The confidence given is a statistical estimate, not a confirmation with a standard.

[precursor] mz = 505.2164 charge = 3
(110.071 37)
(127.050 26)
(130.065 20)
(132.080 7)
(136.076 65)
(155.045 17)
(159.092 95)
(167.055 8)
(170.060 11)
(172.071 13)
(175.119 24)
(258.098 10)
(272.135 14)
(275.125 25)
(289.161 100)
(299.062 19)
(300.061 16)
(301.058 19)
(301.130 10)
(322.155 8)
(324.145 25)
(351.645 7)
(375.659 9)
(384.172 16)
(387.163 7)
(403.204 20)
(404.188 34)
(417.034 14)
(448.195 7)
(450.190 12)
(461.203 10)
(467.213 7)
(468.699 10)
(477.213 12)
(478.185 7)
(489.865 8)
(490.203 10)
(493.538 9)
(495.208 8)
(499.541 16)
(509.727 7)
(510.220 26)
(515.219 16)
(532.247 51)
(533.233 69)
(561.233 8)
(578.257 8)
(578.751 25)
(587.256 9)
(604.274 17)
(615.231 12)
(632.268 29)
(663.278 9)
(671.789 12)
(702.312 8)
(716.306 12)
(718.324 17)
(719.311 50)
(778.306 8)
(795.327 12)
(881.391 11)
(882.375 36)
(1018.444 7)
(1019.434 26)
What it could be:
* GNWHHYWEN[Deamidated]NR - confident, 99%
Explained intensity: 68%
Source protein: CMP-N-acetylneuraminate-beta-galactosamide-alpha-2,3-sialyltransferase 2 (ST3GAL2, Q16842)
Precursor neutral mass: 1512.627 Da
Residues the ladder does not order: G1-N2
Marked peaks: 289.161 y2; 159.092 imm. W; 533.233 y4; 136.076 imm. Y; 719.311 y5; 110.071 imm. H; 882.375 y6; 404.188 y3; 632.268 b5; 510.220 y7^2; 1019.434 y7; 578.751 y8^2; 275.125 int. HH; 324.145 int. WH; 175.119 y1; 155.045 b2-NH3; 604.274 a5; 515.219 y4-H2O; 499.541 precursor-NH3^3; 272.135 y2-NH3; 172.071 b2; 795.327 b6; 671.789 y9^2; 461.203 int. WHH; 301.130 int. NW; 663.278 y9-NH3^2; 778.306 b6-NH3; 495.208 b4; 448.195 y9^3; 387.163 y3-NH3; 467.213 a4; 351.645 y5-NH3^2; 478.185 b4-NH3

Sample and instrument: Sample species: Homo sapiens. The digestion used trypsin. The spectra were recorded with HCD fragmentation.